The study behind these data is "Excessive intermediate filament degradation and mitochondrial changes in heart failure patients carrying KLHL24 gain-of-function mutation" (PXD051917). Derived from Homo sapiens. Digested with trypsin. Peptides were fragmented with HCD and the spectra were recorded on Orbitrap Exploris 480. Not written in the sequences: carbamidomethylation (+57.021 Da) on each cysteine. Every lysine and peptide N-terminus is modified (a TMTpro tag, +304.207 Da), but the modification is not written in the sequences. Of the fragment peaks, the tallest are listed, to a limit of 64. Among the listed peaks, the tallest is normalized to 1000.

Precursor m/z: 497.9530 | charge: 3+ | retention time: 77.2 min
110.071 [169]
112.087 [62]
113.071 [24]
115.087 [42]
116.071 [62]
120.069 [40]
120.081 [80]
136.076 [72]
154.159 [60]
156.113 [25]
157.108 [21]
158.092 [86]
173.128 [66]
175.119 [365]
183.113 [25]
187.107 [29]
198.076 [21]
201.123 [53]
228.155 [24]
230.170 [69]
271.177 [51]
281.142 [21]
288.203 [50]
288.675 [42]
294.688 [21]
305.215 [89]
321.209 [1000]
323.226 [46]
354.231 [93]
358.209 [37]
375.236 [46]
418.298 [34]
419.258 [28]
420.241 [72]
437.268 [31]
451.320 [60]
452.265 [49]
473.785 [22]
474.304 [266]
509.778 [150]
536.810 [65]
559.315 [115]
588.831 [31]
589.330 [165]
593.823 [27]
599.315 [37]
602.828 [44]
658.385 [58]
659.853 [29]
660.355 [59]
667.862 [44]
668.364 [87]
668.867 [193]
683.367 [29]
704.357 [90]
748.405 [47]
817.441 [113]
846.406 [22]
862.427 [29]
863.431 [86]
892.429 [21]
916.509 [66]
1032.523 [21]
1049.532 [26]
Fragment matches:
| m/z | ion |
|---|---|
| 175.119 | y1+ +R |
| 288.203 | y2+ +I |
| 375.236 | y3+ +S |
| 474.304 | y4+ +V |
| 589.330 | y5+ +D |
| 704.357 | y6+ +D |
| 817.441 | y7+ +L |
| 916.509 | y8+ +V |
| 536.810 | y9++ +R |
| 420.241 | b1+ +D |
| 288.675 | b2++ +R |
| 452.265 | b5++ +VLD |
| 509.778 | b6++ +D |
| 559.315 | b7++ +V |
| 602.828 | b8++ +S |
| 157.108 | y1-H2O+ |
| 158.092 | y1-NH3+ |
| 271.177 | y2-NH3+ |
| 358.209 | y3-NH3+ |
| 658.385 | b3-NH3+ |
| 593.823 | b8-H2O++ |
| 112.087 | Imm-R-NH3 |
| 305.215 | whole tag |
Proposed peptide: DRVLDDVSIR (99%)
Mods: only the fixed ones
Molecular formula: C57[13C]7H111N17[15N]2O21
Monoisotopic mass: 1490.8377 Da
Precursor mass error: -0.4 ppm
Share of listed intensity explained: 42%
From protein: Nucleosome-remodeling factor subunit BPTF (BPTF, Q12830)
Protein positions: 1290-1299
Organism: Homo sapiens
Neutral mass: 1490.837 Da
Order taken from the database: none